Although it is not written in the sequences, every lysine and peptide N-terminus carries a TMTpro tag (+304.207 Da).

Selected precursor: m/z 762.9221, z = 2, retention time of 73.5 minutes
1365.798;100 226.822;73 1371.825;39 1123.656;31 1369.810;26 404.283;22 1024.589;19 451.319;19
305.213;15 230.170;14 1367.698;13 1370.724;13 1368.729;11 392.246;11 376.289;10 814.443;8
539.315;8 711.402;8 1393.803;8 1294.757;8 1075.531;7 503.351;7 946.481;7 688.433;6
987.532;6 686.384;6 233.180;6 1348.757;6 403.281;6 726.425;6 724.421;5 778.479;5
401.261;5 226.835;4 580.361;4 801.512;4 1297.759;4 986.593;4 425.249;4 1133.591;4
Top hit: SFFQMEK 90%
Molecular formula: C58[13C]14H111N11[15N]4O18S
Theoretical neutral mass: 1523.8303 Da
Precursor mass error: -0.4 ppm
Intensity explained: 15%
Bonds covered: 6 of 6
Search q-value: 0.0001
Protein match: Cation transport ATPase, E1-E2 family (Bd2609, Q6MK07)
Location: 318-324
Neutral mass: 1523.830 Da
Peak annotations: 305.213 is intact tag | 392.246 is b1 | 451.319 is y1 | 539.315 is b2 | 580.361 is y2 | 686.384 is b3 | 711.402 is y3 | 814.443 is b4 | 1133.591 is y6

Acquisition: The sample originates from Bdellovibrio bacteriovorus HD100. Conditions of this sample: strain: HD100 and K-12 MG1655; material: cell pellet; genotype: wild type; medium: Ca/HEPES buffer. Cleaved with trypsin. Which instrument? Orbitrap Fusion Lumos.